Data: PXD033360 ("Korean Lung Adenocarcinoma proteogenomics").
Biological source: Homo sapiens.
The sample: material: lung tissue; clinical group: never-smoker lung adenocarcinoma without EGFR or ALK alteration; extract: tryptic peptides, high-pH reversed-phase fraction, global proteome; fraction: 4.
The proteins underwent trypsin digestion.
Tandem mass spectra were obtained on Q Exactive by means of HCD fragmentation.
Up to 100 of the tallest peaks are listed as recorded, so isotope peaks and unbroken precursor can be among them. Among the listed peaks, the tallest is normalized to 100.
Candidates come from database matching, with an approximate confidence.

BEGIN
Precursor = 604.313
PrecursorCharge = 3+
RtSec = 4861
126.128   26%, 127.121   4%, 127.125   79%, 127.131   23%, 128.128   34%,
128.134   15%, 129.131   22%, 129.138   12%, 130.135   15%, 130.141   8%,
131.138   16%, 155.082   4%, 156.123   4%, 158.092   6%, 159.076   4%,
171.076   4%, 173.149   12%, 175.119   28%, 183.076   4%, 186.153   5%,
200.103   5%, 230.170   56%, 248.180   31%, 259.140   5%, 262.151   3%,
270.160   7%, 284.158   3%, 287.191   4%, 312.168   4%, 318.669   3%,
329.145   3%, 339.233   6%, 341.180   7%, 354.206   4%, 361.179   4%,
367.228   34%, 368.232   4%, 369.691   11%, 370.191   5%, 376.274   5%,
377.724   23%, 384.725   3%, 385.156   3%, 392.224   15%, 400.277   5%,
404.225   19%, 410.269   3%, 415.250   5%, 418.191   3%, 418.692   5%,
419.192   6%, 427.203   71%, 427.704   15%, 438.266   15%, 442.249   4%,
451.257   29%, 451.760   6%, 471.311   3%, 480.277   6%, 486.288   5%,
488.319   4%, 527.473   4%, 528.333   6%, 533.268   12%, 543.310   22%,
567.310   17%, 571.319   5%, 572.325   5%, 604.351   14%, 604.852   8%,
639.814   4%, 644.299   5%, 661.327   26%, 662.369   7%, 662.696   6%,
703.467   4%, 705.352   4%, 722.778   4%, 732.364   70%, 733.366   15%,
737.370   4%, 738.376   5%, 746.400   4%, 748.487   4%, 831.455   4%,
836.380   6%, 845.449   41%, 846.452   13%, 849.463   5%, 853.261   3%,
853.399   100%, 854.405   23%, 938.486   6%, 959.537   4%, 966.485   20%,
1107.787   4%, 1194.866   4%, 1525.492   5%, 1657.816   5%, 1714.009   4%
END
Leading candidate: [+229.1629]-HAENGDIIAQEQTR (confidence 99%)
Modified residues: a TMT 6/10/11-plex tag on the N-terminus
Formula: C72[13C]4H124N23[15N]O27
Monoisotopic mass: 1809.9172 Da
Explained intensity: 72%
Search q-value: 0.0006
Peaks accounted for: tag reporter (126.128) | tag reporter (127.121) | tag reporter (127.125) | tag reporter (127.131) | tag reporter (128.128) | tag reporter (128.134) | tag reporter (129.131) | tag reporter (129.138) | tag reporter (130.135) | tag reporter (130.141) | tag reporter (131.138) | y1-NH3 (158.092) | y1 (175.119) | internal-AQ (200.103) | tag ion (230.170) | y2-NH3 (259.140) | b3²⁺ (284.158) | internal-AQE (329.145) | a1 (339.233) | b4²⁺ (341.180) | b5-NH3²⁺ (361.179) | b1 (367.228) | b1 13C (368.232) | b5²⁺ (369.691) | b5²⁺ 13C (370.191) | y3 (404.225) | a2 (410.269) | b6-NH3²⁺ (418.692) | b6²⁺ (427.203) | b6²⁺ 13C (427.704) | b2 (438.266) | y4 (533.268) | b3 (567.310) | y5-NH3 (644.299) | y5 (661.327) | y6 (732.364) | y6 13C (733.366) | b5 (738.376) | b6-NH3 (836.380) | y7 (845.449) | y7 13C (846.452) | b6 (853.399) | b6 13C (854.405) | a7 (938.486) | b7 (966.485)